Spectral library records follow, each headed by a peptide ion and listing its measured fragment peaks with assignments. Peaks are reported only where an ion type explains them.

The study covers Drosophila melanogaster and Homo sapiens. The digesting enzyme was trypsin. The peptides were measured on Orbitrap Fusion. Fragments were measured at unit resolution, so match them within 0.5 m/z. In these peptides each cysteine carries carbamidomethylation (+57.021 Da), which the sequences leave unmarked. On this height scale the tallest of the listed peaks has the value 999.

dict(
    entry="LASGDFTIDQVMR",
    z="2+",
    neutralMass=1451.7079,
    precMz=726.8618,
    mz_array=np.array([120.05, 157.07, 175.09, 185.11, 244.07, 272.15, 306.09, 405.22, 426.10, 444.12, 516.16, 533.18, 534.17, 648.22, 649.19, 761.26, 762.24, 862.25, 863.26, 1009.36, 1010.41, 1124.34, 1181.42, 1182.39, 1268.39, 1269.45]),
    intensity_array=np.array([325, 596, 364, 722, 190, 175, 247, 201, 134, 167, 173, 503, 176, 744, 198, 677, 293, 999, 333, 489, 241, 183, 283, 134, 289, 137]),
    annotation=["imm F", "a2", "y1", "b2", "a3", "b3", "y2", "y3", "b5-H2O", "b5", "y4-NH3", "y4", "y4 isotope", "y5", "y5 isotope", "y6", "y6 isotope", "y7", "y7 isotope", "y8", "y8 isotope", "y9", "y10", "y10 isotope", "y11", "y11 isotope"]
)
Estimated confidence: secure

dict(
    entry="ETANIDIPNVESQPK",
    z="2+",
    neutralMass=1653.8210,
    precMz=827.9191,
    mz_array=np.array([129.09, 147.06, 244.15, 398.06, 416.09, 459.23, 501.20, 529.17, 588.21, 644.05, 818.78, 898.32, 899.40, 1011.42, 1126.37, 1127.51]),
    intensity_array=np.array([394, 115, 138, 150, 210, 195, 117, 165, 156, 106, 195, 999, 302, 171, 390, 131]),
    annotation=["y1-H2O", "y1", "y2", "b4-H2O", "b4", "y4", "a5", "b5", "y5", "b6", "precursor-H2O++", "y8", "y8 isotope", "y9", "y10", "y10 isotope"]
)
Estimated confidence: secure

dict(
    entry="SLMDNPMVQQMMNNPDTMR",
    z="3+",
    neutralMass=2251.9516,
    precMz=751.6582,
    mz_array=np.array([173.13, 201.12, 407.14, 522.15, 619.21, 733.27, 847.30, 848.36, 866.37, 978.31, 979.31, 1092.37, 1109.38]),
    intensity_array=np.array([118, 999, 79, 75, 215, 76, 117, 81, 174, 97, 52, 57, 164]),
    annotation=["a2", "b2", "y3", "y4", "y5 or y10++", "y6", "y7", "y7 isotope", "b15++", "y8", "y8 isotope", "y9-NH3", "y9"]
)
Estimated confidence: secure

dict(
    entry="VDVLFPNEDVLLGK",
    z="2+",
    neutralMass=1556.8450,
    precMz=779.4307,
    mz_array=np.array([120.07, 129.08, 147.12, 204.15, 215.07, 286.16, 314.15, 317.14, 399.19, 427.16, 430.24, 492.80, 529.25, 530.22, 546.21, 566.30, 574.22, 644.27, 773.31, 887.33, 967.35, 984.38, 985.35, 1131.43, 1132.44]),
    intensity_array=np.array([78, 56, 27, 98, 220, 48, 595, 89, 77, 147, 140, 181, 107, 27, 53, 116, 57, 42, 36, 59, 27, 999, 369, 337, 185]),
    annotation=["imm F", "y1-H2O", "y1", "y2", "b2", "a3", "b3", "y3", "a4", "b4", "y4", "y9++", "y5", "y5 isotope", "a5", "y10++", "b5", "y6", "y7", "y8", "y9-NH3", "y9", "y9 isotope", "y10", "y10 isotope"]
)
Estimated confidence: secure

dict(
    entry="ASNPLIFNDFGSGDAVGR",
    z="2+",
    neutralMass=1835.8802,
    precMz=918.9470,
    mz_array=np.array([120.08, 159.02, 175.12, 232.14, 255.07, 273.08, 331.18, 353.12, 370.12, 371.07, 402.21, 403.18, 455.19, 465.18, 466.19, 483.19, 484.18, 574.28, 578.24, 579.21, 580.11, 596.24, 661.26, 701.20, 718.27, 719.24, 783.02, 865.33, 866.25, 980.30, 981.32, 1094.41, 1095.40, 1241.43, 1242.41, 1354.51]),
    intensity_array=np.array([186, 155, 165, 416, 206, 286, 149, 164, 479, 161, 541, 137, 562, 153, 392, 603, 186, 215, 244, 364, 147, 244, 211, 124, 558, 183, 999, 682, 361, 515, 251, 837, 653, 923, 770, 124]),
    annotation=["imm F", "b2", "y1", "y2", "b3-H2O", "b3", "y3", "b4-NH3", "b4", "b4 isotope", "y4", "y4 isotope", "a5", "b5-H2O", "b5-NH3", "b5", "b5 isotope", "y6", "b6-H2O", "b6-NH3", "b6-NH3 isotope", "b6", "y7", "y8-NH3", "y8", "y8 isotope", "y15++", "y9", "y9 isotope", "y10", "y10 isotope", "y11", "y11 isotope", "y12", "y12 isotope", "y13"]
)
Estimated confidence: secure